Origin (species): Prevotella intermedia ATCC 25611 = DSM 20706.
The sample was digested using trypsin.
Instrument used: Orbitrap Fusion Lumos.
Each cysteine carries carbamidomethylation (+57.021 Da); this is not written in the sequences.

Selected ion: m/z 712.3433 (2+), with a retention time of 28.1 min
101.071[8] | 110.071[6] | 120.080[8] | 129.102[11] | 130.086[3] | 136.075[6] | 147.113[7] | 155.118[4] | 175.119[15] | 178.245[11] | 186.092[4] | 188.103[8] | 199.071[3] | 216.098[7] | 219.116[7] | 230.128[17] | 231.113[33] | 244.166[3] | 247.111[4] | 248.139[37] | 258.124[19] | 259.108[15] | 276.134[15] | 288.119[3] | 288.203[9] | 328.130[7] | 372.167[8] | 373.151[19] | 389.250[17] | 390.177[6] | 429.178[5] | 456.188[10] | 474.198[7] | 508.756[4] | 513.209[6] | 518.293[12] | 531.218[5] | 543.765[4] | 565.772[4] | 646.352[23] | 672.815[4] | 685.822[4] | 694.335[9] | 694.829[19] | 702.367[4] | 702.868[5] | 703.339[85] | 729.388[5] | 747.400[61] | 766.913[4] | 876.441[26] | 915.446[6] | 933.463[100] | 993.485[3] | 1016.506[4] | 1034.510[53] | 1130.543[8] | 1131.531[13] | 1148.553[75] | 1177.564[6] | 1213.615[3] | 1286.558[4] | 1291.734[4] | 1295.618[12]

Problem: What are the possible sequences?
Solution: QFNTGETQETLR
Confidence: 0.99

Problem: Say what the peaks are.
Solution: 101.071 is a1, 120.080 is immonium F, 175.119 is y1, 188.103 is int. NT-CO, 216.098 is int. NT, 248.139 is a2, 258.124 is b2-H2O, 259.108 is b2-NH3, 276.134 is b2, 288.119 is int. TGE, 288.203 is y2, 372.167 is b3-H2O, 373.151 is b3-NH3, 389.250 is y3, 390.177 is b3, 474.198 is b4-NH3, 508.756 is y9-H2O++, 518.293 is y4, 531.218 is b5-NH3, 565.772 is y10-H2O++, 646.352 is y5, 703.339 is p-H2O++, 729.388 is y6-H2O, 747.400 is y6, 876.441 is y7, 915.446 is y8-H2O, 933.463 is y8, 1016.506 is y9-H2O, 1034.510 is y9, 1130.543 is y10-H2O, 1131.531 is y10-NH3, 1148.553 is y10, 1295.618 is y11